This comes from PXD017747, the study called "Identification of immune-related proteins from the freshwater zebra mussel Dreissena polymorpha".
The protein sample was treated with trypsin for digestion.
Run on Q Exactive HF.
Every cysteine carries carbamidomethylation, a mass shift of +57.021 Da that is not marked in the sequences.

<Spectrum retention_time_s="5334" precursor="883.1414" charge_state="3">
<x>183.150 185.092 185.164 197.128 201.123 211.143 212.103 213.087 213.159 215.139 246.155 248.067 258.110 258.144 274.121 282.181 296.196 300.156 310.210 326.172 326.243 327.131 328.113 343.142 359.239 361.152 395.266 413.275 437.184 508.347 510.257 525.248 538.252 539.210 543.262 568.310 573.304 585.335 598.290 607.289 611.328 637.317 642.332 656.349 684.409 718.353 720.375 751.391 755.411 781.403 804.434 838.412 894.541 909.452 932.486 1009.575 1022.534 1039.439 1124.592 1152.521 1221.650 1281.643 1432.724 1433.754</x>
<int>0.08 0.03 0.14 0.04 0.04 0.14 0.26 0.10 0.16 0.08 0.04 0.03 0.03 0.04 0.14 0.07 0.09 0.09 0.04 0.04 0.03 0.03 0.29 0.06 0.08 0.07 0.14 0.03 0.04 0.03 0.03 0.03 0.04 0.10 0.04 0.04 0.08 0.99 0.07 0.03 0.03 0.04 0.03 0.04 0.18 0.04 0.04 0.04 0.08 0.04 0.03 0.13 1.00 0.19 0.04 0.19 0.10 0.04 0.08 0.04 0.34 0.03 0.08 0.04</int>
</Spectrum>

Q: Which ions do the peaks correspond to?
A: 246.155 y2, 359.239 y3, 585.335 y5, 684.409 y6, 894.541 y8, 1009.575 y9, 1124.592 y10, 1221.650 y11, 611.328 y11++, 1432.724 y13, 213.159 b2, 326.243 b3, 413.275 b4, 568.310 y5-NH3, 395.266 b4-H2O, 508.347 b5-H2O, 755.411 b7-H2O, 185.164 a2, 183.150 int PL-CO, 185.092 int DP-CO, 197.128 int VP, 201.123 int LS, 211.143 int PL, 212.103 int PN, 213.087 int DP, 215.139 int LT, 248.067 int CS, 310.210 int PLV, 326.172 int DPL, 327.131 int DPN, 328.113 int PDD, 343.142 int SIC-H2O, 361.152 int SIC, 538.252 int PDDPL, 539.210 int PNPDD, 637.317 int PDDPLV

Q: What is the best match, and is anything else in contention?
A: VLLSICSLLTDPNPDDPLVPEIAR
Chance of being right: 0.99
Probable co-eluting peptide: LCYVALDFEQEMQIASTSSSLEK [z=3] - 274.121 b2, 437.184 b3, 607.289 b5, 720.375 b6, 838.412 y8, 909.452 y9, 1022.534 y10